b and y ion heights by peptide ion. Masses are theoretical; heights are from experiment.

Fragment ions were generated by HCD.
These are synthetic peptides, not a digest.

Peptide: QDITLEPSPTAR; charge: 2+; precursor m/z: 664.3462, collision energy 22
Peak: 175.119 / 0.01 <y1>
Peak: 244.093 / 0.15 <b2>
Peak: 357.177 / 0.20 <b3>
Peak: 444.257 / 0.04 <y4>
Peak: 458.225 / 0.10 <b4>
Peak: 486.261 / 0.02 <y9++>
Peak: 531.289 / 0.02 <y5>
Peak: 571.309 / 0.08 <b5>
Peak: 628.341 / 1.00 <y6>
Peak: 700.351 / 0.19 <b6>
Peak: 757.384 / 0.36 <y7>
Peak: 870.468 / 0.13 <y8>
Peak: 971.516 / 0.19 <y9>
Peak: 1084.600 / 0.05 <y10>

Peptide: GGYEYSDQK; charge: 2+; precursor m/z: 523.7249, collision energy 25
Peak: 115.050 / 0.04 <b2>
Peak: 147.113 / 0.08 <y1>
Peak: 275.171 / 0.08 <y2>
Peak: 278.114 / 0.31 <b3>
Peak: 390.198 / 0.08 <y3>
Peak: 407.156 / 0.21 <b4>
Peak: 466.703 / 0.35 <y7++>
Peak: 477.230 / 0.43 <y4>
Peak: 495.214 / 0.02 <y8++>
Peak: 570.219 / 0.07 <b5>
Peak: 640.294 / 1.00 <y5>
Peak: 657.251 / 0.02 <b6>
Peak: 769.336 / 0.68 <y6>
Peak: 772.278 / 0.02 <b7>
Peak: 932.400 / 0.06 <y7>

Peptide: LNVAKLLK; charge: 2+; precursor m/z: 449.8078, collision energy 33
Peak: 147.113 / 0.36 <y1>
Peak: 228.134 / 1.00 <b2>
Peak: 260.197 / 0.22 <y2>
Peak: 327.203 / 0.14 <b3>
Peak: 336.244 / 0.07 <y6++>
Peak: 373.281 / 0.32 <y3>
Peak: 393.266 / 0.19 <y7++>
Peak: 398.240 / 0.05 <b4>
Peak: 501.376 / 0.23 <y4>
Peak: 526.335 / 0.23 <b5>
Peak: 572.413 / 0.77 <y5>
Peak: 639.419 / 0.23 <b6>
Peak: 671.481 / 0.68 <y6>
Peak: 752.503 / 0.04 <b7>
Peak: 785.524 / 0.51 <y7>

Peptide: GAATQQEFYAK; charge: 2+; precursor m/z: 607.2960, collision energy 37
Peak: 129.066 / 0.87 <b2>
Peak: 147.113 / 0.74 <y1>
Peak: 200.103 / 0.45 <b3>
Peak: 218.150 / 1.00 <y2>
Peak: 301.151 / 0.21 <b4>
Peak: 381.213 / 0.76 <y3>
Peak: 393.195 / 0.03 <y6++>
Peak: 429.209 / 0.03 <b5>
Peak: 507.748 / 0.03 <y8++>
Peak: 528.282 / 0.47 <y4>
Peak: 657.324 / 0.35 <y5>
Peak: 785.383 / 0.33 <y6>
Peak: 913.441 / 0.15 <y7>
Peak: 1014.489 / 0.15 <y8>
Peak: 1085.526 / 0.04 <y9>

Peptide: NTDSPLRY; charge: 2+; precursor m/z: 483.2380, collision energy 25
Peak: 182.081 / 0.07 <y1>
Peak: 216.098 / 0.41 <b2>
Peak: 274.663 / 0.05 <y4++>
Peak: 318.179 / 0.03 <y5++>
Peak: 331.125 / 0.05 <b3>
Peak: 338.182 / 0.06 <y2>
Peak: 392.701 / 0.03 <b7++>
Peak: 418.157 / 0.06 <b4>
Peak: 426.217 / 0.05 <y7++>
Peak: 451.266 / 0.04 <y3>
Peak: 548.319 / 0.48 <y4>
Peak: 635.351 / 0.58 <y5>
Peak: 750.378 / 1.00 <y6>
Peak: 784.395 / 0.02 <b7>
Peak: 851.426 / 0.08 <y7>

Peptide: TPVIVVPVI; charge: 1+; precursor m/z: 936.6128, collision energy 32
Peak: 199.108 / 0.09 <b2>
Peak: 231.170 / 0.02 <y2>
Peak: 298.176 / 0.63 <b3>
Peak: 328.223 / 0.19 <y3>
Peak: 411.260 / 0.90 <b4>
Peak: 427.292 / 0.07 <y4>
Peak: 510.329 / 1.00 <b5>
Peak: 609.397 / 0.14 <b6>

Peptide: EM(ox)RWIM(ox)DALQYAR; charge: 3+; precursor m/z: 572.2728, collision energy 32
Peak: 175.119 / 0.23 <y1>
Peak: 246.156 / 0.10 <y2>
Peak: 310.136 / 0.02 <b4++>
Peak: 325.685 / 0.03 <y5++>
Peak: 366.679 / 0.02 <b5++>
Peak: 409.219 / 0.45 <y3>
Peak: 433.186 / 0.06 <b3>
Peak: 440.196 / 0.05 <b6++>
Peak: 497.710 / 0.11 <b7++>
Peak: 533.228 / 0.05 <b8++>
Peak: 537.278 / 1.00 <y4>
Peak: 619.266 / 0.08 <b4>
Peak: 650.362 / 0.99 <y5>
Peak: 719.867 / 0.07 <y11++>
Peak: 721.399 / 0.28 <y6>
Peak: 732.350 / 0.16 <b5>
Peak: 836.426 / 0.42 <y7>
Peak: 879.385 / 0.02 <b6>
Peak: 983.461 / 0.13 <y8>
Peak: 994.412 / 0.07 <b7>
Peak: 1065.449 / 0.08 <b8>
Peak: 1178.533 / 0.01 <b9>

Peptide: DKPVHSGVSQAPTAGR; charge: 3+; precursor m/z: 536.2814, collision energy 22
Peak: 244.129 / 0.09 <b2>
Peak: 251.143 / 0.33 <y5++>
Peak: 286.661 / 0.06 <y6++>
Peak: 289.158 / 0.01 <b5++>
Peak: 303.178 / 0.02 <y3>
Peak: 332.674 / 0.02 <b6++>
Peak: 350.690 / 0.03 <y7++>
Peak: 361.185 / 0.03 <b7++>
Peak: 394.206 / 0.04 <y8++>
Peak: 404.225 / 0.03 <y4>
Peak: 410.719 / 0.11 <b8++>
Peak: 440.250 / 0.01 <b4>
Peak: 454.235 / 0.08 <b9++>
Peak: 501.278 / 1.00 <y5>
Peak: 515.767 / 0.05 <y11++>
Peak: 518.265 / 0.26 <b10++>
Peak: 553.783 / 0.79 <b11++>
Peak: 572.315 / 0.28 <y6>
Peak: 577.309 / 0.06 <b5>
Peak: 584.297 / 0.06 <y12++>
Peak: 602.309 / 0.01 <b12++>
Peak: 633.831 / 0.01 <y13++>
Peak: 652.833 / 0.01 <b13++>
Peak: 664.341 / 0.02 <b6>
Peak: 682.357 / 0.90 <y14++>
Peak: 688.352 / 0.01 <b14++>
Peak: 700.374 / 0.09 <y7>
Peak: 787.406 / 0.14 <y8>
Peak: 820.431 / 0.07 <b8>
Peak: 886.474 / 0.02 <y9>
Peak: 907.463 / 0.02 <b9>
Peak: 943.496 / 0.02 <y10>
Peak: 1030.528 / 0.03 <y11>
Peak: 1035.522 / 0.04 <b10>
Peak: 1106.559 / 0.10 <b11>

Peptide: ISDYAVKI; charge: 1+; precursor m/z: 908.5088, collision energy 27
Peak: 260.197 / 0.72 <y2>
Peak: 316.150 / 0.15 <b3>
Peak: 359.265 / 0.40 <y3>
Peak: 430.302 / 0.14 <y4>
Peak: 479.214 / 0.09 <b4>
Peak: 550.251 / 1.00 <b5>
Peak: 593.366 / 0.27 <y5>
Peak: 649.319 / 0.72 <b6>
Peak: 777.414 / 0.14 <b7>
Peak: 795.425 / 0.17 <y7>

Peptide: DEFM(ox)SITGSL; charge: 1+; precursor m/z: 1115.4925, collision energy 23
Peak: 377.203 / 0.06 <y4>
Peak: 392.145 / 0.12 <b3>
Peak: 490.287 / 0.12 <y5>
Peak: 539.181 / 0.52 <b4>
Peak: 577.319 / 0.25 <y6>
Peak: 626.213 / 0.54 <b5>
Peak: 724.355 / 0.19 <y7>
Peak: 739.297 / 0.90 <b6>
Peak: 840.344 / 1.00 <b7>
Peak: 871.423 / 0.21 <y8>
Peak: 897.366 / 0.35 <b8>
Peak: 984.398 / 0.69 <b9>

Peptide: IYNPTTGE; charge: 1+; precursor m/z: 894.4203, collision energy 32
Peak: 148.060 / 0.06 <y1>
Peak: 205.082 / 0.05 <y2>
Peak: 277.155 / 0.18 <b2>
Peak: 306.130 / 0.19 <y3>
Peak: 391.198 / 0.22 <b3>
Peak: 407.177 / 0.06 <y4>
Peak: 504.230 / 1.00 <y5>
Peak: 618.273 / 0.15 <y6>

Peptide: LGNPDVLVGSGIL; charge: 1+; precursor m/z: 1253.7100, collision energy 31
Peak: 171.113 / 0.02 <b2>
Peak: 285.156 / 0.29 <b3>
Peak: 382.208 / 0.05 <b4>
Peak: 446.261 / 0.06 <y5>
Peak: 497.235 / 0.35 <b5>
Peak: 545.329 / 0.17 <y6>
Peak: 596.304 / 1.00 <b6>
Peak: 658.413 / 0.18 <y7>
Peak: 709.388 / 0.84 <b7>
Peak: 808.456 / 0.55 <b8>
Peak: 865.478 / 0.12 <b9>
Peak: 952.510 / 0.11 <b10>
Peak: 969.562 / 0.10 <y10>
Peak: 1009.531 / 0.14 <b11>
Peak: 1122.615 / 0.07 <b12>

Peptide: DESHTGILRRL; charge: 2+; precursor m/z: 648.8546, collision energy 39
Peak: 132.102 / 0.08 <y1>
Peak: 245.077 / 0.42 <b2>
Peak: 288.203 / 0.26 <y2>
Peak: 332.109 / 0.06 <b3>
Peak: 414.774 / 0.08 <y7++>
Peak: 444.304 / 0.03 <y3>
Peak: 469.168 / 0.28 <b4>
Peak: 483.304 / 0.22 <y8++>
Peak: 505.257 / 0.03 <b9++>
Peak: 526.820 / 0.67 <y9++>
Peak: 557.388 / 0.03 <y4>
Peak: 570.215 / 0.13 <b5>
Peak: 583.307 / 0.33 <b10++>
Peak: 591.341 / 1.00 <y10++>
Peak: 627.237 / 0.10 <b6>
Peak: 670.472 / 0.02 <y5>
Peak: 727.494 / 0.16 <y6>
Peak: 740.321 / 0.07 <b7>
Peak: 828.541 / 0.16 <y7>
Peak: 853.405 / 0.04 <b8>
Peak: 1009.506 / 0.07 <b9>

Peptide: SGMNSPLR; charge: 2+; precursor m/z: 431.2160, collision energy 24
Peak: 145.061 / 0.10 <b2>
Peak: 175.119 / 0.10 <y1>
Peak: 276.101 / 0.09 <b3>
Peak: 288.203 / 0.01 <y2>
Peak: 359.189 / 0.12 <y6++>
Peak: 385.256 / 0.36 <y3>
Peak: 387.700 / 0.01 <y7++>
Peak: 390.144 / 0.06 <b4>
Peak: 472.288 / 0.46 <y4>
Peak: 477.176 / 0.02 <b5>
Peak: 586.331 / 1.00 <y5>
Peak: 717.371 / 0.21 <y6>
Peak: 774.393 / 0.11 <y7>